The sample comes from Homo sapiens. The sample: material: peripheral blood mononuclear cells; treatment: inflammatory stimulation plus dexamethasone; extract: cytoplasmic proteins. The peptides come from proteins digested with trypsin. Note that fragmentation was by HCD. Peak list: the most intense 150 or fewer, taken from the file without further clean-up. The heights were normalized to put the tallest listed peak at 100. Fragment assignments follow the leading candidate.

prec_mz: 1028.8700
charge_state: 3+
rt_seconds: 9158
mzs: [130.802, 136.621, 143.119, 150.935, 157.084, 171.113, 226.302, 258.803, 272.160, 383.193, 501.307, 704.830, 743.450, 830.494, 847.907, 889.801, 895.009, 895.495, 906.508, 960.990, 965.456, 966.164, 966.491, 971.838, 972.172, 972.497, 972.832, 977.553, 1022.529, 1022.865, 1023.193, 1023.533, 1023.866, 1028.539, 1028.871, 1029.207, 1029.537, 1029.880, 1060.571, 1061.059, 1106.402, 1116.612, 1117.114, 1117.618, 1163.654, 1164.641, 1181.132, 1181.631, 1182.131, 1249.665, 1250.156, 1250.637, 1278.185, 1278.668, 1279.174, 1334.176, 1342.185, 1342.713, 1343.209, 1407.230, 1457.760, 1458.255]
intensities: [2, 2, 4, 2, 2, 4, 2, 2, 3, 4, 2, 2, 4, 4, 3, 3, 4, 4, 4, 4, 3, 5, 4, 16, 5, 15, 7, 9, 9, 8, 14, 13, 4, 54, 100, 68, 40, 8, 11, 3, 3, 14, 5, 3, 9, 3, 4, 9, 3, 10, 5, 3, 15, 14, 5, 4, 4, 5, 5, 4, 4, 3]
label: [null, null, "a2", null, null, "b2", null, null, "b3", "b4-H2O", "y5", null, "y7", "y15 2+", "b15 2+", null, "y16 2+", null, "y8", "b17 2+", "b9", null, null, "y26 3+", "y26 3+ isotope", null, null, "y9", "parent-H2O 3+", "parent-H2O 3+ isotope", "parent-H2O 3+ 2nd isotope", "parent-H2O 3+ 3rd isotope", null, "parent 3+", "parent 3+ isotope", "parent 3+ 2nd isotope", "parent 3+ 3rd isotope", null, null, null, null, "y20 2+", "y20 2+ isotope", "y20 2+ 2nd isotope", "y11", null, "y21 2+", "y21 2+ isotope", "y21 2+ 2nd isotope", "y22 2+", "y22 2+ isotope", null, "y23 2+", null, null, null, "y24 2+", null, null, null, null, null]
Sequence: AVTEQGHELSNEERNLLSVAYKNVVGAR as its M+1 isotope - 90%
Mods: none | Theoretical neutral mass: 3082.5796 Da | Bonds covered: 16 of 27 | Precursor neutral mass: 3083.588 Da (M+1 peak) | Stretches of unproven order: A1-V2, S10-E12, R14-N15, S18-V19, K22-N23, V24-R28